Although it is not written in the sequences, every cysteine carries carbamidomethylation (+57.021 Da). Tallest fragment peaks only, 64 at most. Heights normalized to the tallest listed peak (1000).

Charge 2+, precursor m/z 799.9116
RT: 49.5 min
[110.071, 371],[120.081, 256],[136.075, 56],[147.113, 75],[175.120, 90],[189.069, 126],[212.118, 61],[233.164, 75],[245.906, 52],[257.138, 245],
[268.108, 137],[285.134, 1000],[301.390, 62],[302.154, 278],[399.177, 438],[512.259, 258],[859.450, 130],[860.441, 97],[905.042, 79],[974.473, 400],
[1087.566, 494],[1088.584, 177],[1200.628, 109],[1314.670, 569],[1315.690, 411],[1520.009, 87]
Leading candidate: FHNLIDCNPSIIR
Match probability: 50%
Next best: FHNIIDCNPSIIR (confidence 50%)
Leucine and isoleucine cannot be told apart here.
Measured neutral mass: 1597.809 Da
Marked peaks under the best match: y1 (175.120), y7 (859.450), y8 (974.473), y9 (1087.566), y10 (1200.628), y11 (1314.670), b2 (285.134), b3 (399.177), b4 (512.259), a2 (257.138), Imm-H (110.071), Imm-F (120.081)

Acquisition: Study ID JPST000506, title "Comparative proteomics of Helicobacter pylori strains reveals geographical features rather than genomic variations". Recorded for this sample: organism: Helicobacter pylori. Proteins were digested with trypsin.